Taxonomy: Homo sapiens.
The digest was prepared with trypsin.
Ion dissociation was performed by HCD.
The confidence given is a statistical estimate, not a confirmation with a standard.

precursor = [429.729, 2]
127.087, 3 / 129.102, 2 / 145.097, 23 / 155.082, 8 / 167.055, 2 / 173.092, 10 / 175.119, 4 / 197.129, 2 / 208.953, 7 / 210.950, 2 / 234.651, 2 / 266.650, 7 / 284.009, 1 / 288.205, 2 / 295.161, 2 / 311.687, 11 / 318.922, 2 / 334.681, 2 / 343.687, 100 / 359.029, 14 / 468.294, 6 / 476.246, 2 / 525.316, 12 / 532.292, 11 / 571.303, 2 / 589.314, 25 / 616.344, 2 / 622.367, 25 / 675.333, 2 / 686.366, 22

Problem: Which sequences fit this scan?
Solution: TAPGPM[Oxidation]LR 99%

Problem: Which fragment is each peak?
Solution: {"a2": 145.097, "b2-H2O": 155.082, "b2": 173.092, "y1": 175.119, "y4-CH4SO²⁺": 234.651, "y4²⁺": 266.650, "y2": 288.205, "y5²⁺": 295.161, "y6-CH4SO²⁺": 311.687, "y6²⁺": 343.687, "y4-CH4SO": 468.294, "y5-CH4SO": 525.316, "y4": 532.292, "y5": 589.314, "y6-CH4SO": 622.367, "y6": 686.366}

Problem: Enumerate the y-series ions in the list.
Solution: y1, y2, y4, y5 and y6.

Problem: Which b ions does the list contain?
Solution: b2.

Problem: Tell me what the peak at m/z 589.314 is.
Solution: You are looking at y5 at m/z 589.314, which corresponds to the last 5 residues (GPMLR), charge 1+.

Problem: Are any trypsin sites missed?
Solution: Zero.